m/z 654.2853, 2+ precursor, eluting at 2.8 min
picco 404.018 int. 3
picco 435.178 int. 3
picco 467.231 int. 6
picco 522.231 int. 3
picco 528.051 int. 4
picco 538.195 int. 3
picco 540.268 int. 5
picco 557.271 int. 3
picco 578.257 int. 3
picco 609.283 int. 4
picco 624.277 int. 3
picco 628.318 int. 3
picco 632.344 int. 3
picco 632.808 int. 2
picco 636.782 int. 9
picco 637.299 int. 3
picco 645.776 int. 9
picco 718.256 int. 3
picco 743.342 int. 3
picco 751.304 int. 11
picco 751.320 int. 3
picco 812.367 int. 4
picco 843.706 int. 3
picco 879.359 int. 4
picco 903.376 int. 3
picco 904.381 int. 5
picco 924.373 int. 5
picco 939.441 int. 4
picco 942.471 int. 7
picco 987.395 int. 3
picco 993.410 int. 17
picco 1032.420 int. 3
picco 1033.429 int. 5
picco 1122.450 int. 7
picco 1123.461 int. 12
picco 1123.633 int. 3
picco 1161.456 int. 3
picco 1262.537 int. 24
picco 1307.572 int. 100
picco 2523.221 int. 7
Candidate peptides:
- (cam)-KENQWC(cam)EEK 55%
- K(cam)ENQWC(cam)EEK 35%
Same sequence; the site is what is uncertain.
Species: Mus musculus
Measured neutral mass: 1306.556 Da
Ions assigned (first sequence):
y5: 751.304
y6: 879.359
y7: 993.410
y8: 1122.450
b4: 557.271
b5: 743.342
b6: 903.376
b7: 1032.420
b8: 1161.456
precursor-NH3++: 645.776
precursor: 1307.572

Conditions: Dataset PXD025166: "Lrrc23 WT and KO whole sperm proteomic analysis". Organism: Mus musculus. Sperm lysed in 6 M urea, methanol-chloroform precipitation, Rapigest, DTT reduction, iodoacetamide alkylation, in-solution trypsin digestion, C18 tip cleanup; nanoLC C18 18-min gradient on timsTOF Pro, positive mode. Sample details: material: sperm; genotype: wild type; extract: urea lysate, trypsin digest. Protein cleavage by trypsin. Acquired on timsTOF Pro.